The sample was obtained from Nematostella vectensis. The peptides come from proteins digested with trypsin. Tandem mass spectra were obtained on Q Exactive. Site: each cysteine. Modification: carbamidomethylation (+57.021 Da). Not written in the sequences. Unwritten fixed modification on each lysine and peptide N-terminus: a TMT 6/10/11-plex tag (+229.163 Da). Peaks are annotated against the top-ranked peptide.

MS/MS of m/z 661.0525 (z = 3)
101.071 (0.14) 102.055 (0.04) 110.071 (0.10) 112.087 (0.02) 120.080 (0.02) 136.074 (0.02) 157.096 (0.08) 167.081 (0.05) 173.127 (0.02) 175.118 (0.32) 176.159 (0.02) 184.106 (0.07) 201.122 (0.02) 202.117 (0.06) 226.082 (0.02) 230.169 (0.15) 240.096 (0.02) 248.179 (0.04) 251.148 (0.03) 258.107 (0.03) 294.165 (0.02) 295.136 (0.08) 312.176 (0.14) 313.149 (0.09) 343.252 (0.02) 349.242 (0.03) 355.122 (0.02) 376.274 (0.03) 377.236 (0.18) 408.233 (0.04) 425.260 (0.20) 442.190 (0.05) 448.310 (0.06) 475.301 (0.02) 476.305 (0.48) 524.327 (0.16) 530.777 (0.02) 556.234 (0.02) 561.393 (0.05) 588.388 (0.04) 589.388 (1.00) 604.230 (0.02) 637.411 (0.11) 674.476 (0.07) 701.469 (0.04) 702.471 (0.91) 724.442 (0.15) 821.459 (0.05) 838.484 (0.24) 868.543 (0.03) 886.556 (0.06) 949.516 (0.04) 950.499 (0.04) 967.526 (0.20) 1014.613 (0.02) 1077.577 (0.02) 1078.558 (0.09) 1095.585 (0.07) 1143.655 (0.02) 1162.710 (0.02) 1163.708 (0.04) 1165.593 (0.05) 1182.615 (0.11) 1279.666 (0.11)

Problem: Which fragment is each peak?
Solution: 101.071 [imm Q] | 102.055 [imm E] | 110.071 [imm H] | 112.087 [imm R-NH3] | 120.080 [imm F] | 173.127 [int SL-CO] | 175.118 [y(1)] | 201.122 [int SL] | 230.169 [tag ion] | 240.096 [int QE-H2O] | 251.148 [int LH] | 258.107 [int QE] | 294.165 [y(2)-H2O] | 295.136 [int PSQ-H2O] | 312.176 [y(2)] | 313.149 [int PSQ] | 349.242 [a(1)] | 377.236 [b(1)] | 408.233 [y(3)-NH3] | 425.260 [y(3)] | 442.190 [int PSQE] | 448.310 [a(2)] | 476.305 [b(2)] | 524.327 [y(4)] | 556.234 [int PSQEN] | 561.393 [a(3)] | 589.388 [b(3)] | 637.411 [y(5)] | 674.476 [a(4)] | 702.471 [b(4)] | 724.442 [y(6)] | 821.459 [y(7)-NH3] | 838.484 [y(7)] | 868.543 [b(6)-H2O] | 886.556 [b(6)] | 949.516 [y(8)-H2O] | 950.499 [y(8)-NH3] | 967.526 [y(8)] | 1014.613 [b(7)] | 1077.577 [y(9)-H2O] | 1078.558 [y(9)-NH3] | 1095.585 [y(9)] | 1143.655 [b(8)] | 1165.593 [y(10)-NH3] | 1182.615 [y(10)] | 1279.666 [y(11)]

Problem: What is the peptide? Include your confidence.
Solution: FVLLPSQENSLVLHR
Match confidence: 0.99

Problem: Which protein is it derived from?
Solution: von Willebrand factor A domain-containing protein 5A (NEMVEDRAFT_v1g234280, A7RNW3), residues 537 to 551.

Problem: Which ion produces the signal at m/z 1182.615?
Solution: m/z 1182.615: y(10), the last 10 residues (SQENSLVLHR), charge 1+.